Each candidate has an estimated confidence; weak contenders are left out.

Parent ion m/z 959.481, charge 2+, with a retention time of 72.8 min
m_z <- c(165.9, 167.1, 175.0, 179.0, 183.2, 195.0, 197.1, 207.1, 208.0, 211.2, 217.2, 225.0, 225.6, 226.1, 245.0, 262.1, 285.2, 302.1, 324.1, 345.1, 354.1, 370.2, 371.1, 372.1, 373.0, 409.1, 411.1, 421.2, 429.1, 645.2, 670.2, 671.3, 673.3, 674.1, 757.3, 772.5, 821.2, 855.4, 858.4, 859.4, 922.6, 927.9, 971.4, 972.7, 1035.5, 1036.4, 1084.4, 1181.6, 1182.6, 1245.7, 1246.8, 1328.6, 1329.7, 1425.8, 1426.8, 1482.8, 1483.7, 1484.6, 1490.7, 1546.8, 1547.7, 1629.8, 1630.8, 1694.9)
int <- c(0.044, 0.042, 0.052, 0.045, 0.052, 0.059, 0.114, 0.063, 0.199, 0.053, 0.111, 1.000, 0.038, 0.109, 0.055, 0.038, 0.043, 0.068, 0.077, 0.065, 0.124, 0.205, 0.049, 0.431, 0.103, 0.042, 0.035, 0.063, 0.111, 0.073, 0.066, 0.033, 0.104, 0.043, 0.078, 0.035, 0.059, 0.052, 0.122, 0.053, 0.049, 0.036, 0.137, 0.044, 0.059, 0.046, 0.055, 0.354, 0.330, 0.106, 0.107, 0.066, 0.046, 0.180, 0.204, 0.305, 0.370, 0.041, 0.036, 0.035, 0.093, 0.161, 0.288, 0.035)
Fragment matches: 175.0 y1 +R; 262.1 y2 +S; 409.1 y3 +M(+15.99); 821.2 y7; 1035.5 y9 +LT; 1245.7 y11 +PL; 1546.8 y14 +GPF; 225.0 b2 +SH; 372.1 b3 +F; 429.1 b4 +G; 673.3 b6 +PF; 245.0 y2-NH3; 207.1 b2-H2O; 208.0 b2-NH3; 354.1 b3-H2O; 411.1 b4-H2O; 197.1 a2; 645.2 a6; 855.4 a8; 373.0 b3 M+1; 674.1 b6 M+1; 1036.4 y9 M+1
Ranking:
* SHFGPFPLLTSPVEM(+15.99)SR (very high, 99%)
Calculated mass: 1916.9455 Da
Explained intensity: 40%
Backbone bonds with an ion: 9 of 16
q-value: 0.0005
Neutral mass: 1916.947 Da

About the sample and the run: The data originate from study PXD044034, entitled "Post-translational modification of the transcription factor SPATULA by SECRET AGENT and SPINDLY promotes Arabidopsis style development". Organism of origin: Arabidopsis thaliana. Sample conditions: material: inflorescence. Enzymatic digestion was performed using trypsin. The instrument in this experiment was Orbitrap Fusion; ions were fragmented by HCD. MS2 resolution: low (0.5 m/z tolerance).